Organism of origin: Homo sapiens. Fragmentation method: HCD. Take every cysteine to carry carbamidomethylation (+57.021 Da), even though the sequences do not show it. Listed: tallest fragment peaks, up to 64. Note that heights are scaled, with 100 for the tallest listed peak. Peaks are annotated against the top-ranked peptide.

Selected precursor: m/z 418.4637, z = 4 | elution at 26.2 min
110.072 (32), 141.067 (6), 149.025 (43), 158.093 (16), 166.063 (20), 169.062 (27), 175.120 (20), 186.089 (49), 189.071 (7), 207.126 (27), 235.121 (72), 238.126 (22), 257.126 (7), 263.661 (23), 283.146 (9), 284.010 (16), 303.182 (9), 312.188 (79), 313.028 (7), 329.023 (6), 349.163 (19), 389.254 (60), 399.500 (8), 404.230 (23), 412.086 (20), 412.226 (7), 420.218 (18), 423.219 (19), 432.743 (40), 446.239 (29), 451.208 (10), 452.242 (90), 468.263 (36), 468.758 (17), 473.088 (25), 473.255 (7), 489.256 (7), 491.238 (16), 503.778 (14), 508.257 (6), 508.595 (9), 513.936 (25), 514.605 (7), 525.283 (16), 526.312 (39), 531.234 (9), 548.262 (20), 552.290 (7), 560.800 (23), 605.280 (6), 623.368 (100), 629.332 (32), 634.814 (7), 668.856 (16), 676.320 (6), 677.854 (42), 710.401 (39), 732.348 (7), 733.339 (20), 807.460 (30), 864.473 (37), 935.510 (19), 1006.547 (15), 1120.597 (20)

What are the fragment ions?
110.072 H immonium; 158.093 y1-NH3; 175.120 y1; 186.089 int GQ; 189.071 b2; 207.126 int PH-CO; 235.121 int PH; 257.126 int NAA; 263.661 y4^2+; 303.182 y5-H2O^2+; 312.188 y5^2+; 349.163 int PHN; 389.254 y3; 404.230 y7^2+; 432.743 y8^2+; 452.242 y13^3+; 468.263 y9^2+; 491.238 int PHNAA; 503.778 y10^2+; 513.936 y15^3+; 526.312 y4; 548.262 int PHNAAG; 552.290 y11-NH3^2+; 560.800 y11^2+; 623.368 y5; 629.332 y12^2+; 668.856 y13-H2O^2+; 677.854 y13^2+; 710.401 y6; 807.460 y7; 864.473 y8; 935.510 y9; 1006.547 y10; 1120.597 y11

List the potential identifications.
MGQPHNAAGPSPHTLR 0.99

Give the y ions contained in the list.
y1, y3, y4, y5, y6, y7, y8, y9, y10, y11, y12, y13 and y15.

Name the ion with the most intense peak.
The peak at m/z 623.368 belongs to y5, i.e. the last 5 residues (PHTLR), charge 1+.